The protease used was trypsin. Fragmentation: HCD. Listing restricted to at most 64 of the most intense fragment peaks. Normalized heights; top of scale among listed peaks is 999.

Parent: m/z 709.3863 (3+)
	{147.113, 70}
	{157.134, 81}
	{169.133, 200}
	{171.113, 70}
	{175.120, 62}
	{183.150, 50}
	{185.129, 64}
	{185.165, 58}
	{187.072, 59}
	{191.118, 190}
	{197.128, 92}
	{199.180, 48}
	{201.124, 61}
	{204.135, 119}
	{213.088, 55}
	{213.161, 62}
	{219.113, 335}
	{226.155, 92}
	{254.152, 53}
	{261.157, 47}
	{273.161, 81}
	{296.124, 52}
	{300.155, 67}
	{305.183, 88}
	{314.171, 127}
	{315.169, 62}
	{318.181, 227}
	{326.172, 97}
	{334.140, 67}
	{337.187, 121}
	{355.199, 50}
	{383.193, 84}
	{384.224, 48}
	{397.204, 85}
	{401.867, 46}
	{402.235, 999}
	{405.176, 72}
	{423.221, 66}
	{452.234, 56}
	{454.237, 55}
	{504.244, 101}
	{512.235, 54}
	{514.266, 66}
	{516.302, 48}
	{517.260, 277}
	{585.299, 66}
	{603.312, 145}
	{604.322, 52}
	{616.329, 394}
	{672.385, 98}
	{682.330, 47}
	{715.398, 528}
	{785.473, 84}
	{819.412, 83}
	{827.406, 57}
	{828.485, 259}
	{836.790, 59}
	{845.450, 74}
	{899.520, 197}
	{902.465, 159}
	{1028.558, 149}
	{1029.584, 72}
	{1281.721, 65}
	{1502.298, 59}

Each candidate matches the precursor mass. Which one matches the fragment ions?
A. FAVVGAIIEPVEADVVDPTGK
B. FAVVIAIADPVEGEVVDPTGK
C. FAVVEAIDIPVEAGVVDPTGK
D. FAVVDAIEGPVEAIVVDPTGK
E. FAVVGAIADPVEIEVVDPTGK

FAVVDAIEGPVEAIVVDPTGK, choice D.

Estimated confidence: 99%
Peak identities: 402.235 is y_4 | 715.398 is y_7 | 616.329 is y_6 | 219.113 is b_2 | 517.260 is y_5 | 828.485 is y_8 | 318.181 is b_3 | 169.133 is internal PV-CO | 899.520 is y_9 | 191.118 is a_2 | 902.465 is b_9 | 1028.558 is y_10 | 603.312 is b_6 | 314.171 is internal VVD | 204.135 is y_2 | 326.172 is internal PVE | 197.128 is internal PV | 305.183 is y_3 | 383.193 is internal EGPV | 157.134 is internal AI-CO | 845.450 is b_8 | 147.113 is y_1 | 171.113 is internal AV | 300.155 is y_6-NH3++ | 514.266 is b_5-H2O | 585.299 is b_6-H2O | 1281.721 is y_13 | 185.129 is internal AI | 213.161 is internal IV | 187.072 is internal DA | 185.165 is internal IV-CO | 213.088 is internal DP | 254.152 is internal GPV | 604.322 is y_12-NH3++ | 384.224 is y_4-H2O